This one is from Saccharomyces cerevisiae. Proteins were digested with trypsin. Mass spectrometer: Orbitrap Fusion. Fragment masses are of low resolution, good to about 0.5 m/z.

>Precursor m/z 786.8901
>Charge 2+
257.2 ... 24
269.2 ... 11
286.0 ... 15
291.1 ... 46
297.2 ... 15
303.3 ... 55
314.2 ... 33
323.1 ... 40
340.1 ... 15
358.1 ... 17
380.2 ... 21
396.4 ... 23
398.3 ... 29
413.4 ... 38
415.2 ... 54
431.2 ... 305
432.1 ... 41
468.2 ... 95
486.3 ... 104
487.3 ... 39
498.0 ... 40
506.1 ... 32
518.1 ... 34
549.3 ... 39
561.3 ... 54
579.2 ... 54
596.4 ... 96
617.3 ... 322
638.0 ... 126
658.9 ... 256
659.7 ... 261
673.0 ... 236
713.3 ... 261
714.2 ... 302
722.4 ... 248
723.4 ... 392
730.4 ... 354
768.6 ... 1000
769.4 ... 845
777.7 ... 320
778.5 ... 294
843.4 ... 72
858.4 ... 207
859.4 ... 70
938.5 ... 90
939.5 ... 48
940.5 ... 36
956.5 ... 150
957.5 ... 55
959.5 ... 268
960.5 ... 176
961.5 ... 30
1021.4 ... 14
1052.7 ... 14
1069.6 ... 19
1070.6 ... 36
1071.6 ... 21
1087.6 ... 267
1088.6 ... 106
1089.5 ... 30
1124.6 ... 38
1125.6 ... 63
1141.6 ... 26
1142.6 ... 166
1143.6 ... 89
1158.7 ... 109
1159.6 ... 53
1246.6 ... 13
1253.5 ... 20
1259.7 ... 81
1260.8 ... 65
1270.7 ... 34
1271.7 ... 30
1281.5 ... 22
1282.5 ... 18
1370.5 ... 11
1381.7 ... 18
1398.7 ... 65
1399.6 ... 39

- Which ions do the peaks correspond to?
  303.3 [y2], 431.2 [y3], 617.3 [y4], 730.4 [y5], 858.4 [y6], 959.5 [y7], 1087.6 [y8], 1158.7 [y9], 1259.7 [y10], 314.2 [b3], 415.2 [b4], 486.3 [b5], 843.4 [b8], 956.5 [b9], 1142.6 [b10], 1270.7 [b11], 1398.7 [b12], 713.3 [y5-17], 1070.6 [y8-17], 1141.6 [y9-17], 297.2 [b3-17], 398.3 [b4-17], 468.2 [b5-18], 596.4 [b6-18], 938.5 [b9-18], 1124.6 [b10-18], 1125.6 [b10-17], 1253.5 [b11-17], 1381.7 [b12-17], 777.7 [precursor-18^2+], 432.1 [y3 iso1], 487.3 [b5 iso1], 859.4 [y6 iso1], 957.5 [b9 iso1], 960.5 [y7 iso1], 1071.6 [y8-17 iso1], 1088.6 [y8 iso1], 1143.6 [b10 iso1], 1159.6 [y9 iso1], 1260.8 [y10 iso1], 1271.7 [b11 iso1], 1399.6 [b12 iso1]

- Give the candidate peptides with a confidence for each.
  {"GQQTAQTQLE[Carbamidomethyl]QQR": "good, 90%"}